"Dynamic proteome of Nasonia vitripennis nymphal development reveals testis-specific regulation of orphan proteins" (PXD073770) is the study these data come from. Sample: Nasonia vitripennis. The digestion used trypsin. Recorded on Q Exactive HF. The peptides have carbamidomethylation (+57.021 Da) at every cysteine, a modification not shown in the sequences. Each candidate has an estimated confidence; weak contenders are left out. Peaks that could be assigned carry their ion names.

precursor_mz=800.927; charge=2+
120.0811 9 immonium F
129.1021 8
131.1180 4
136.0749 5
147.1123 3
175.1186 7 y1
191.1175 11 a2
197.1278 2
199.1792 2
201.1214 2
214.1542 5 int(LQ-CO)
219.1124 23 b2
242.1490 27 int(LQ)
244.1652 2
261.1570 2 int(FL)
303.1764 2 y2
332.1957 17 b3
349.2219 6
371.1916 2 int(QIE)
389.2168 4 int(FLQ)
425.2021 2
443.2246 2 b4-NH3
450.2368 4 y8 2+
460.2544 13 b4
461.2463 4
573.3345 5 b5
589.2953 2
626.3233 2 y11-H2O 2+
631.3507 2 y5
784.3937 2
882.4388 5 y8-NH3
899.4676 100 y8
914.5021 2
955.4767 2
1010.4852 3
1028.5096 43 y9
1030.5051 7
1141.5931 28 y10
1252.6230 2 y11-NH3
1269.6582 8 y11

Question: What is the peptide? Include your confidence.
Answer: AFLQIEPGNTQVQR [99%]

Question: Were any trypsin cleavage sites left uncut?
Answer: No missed sites.

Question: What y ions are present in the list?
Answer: y1, y2, y5, y8, y9, y10 and y11.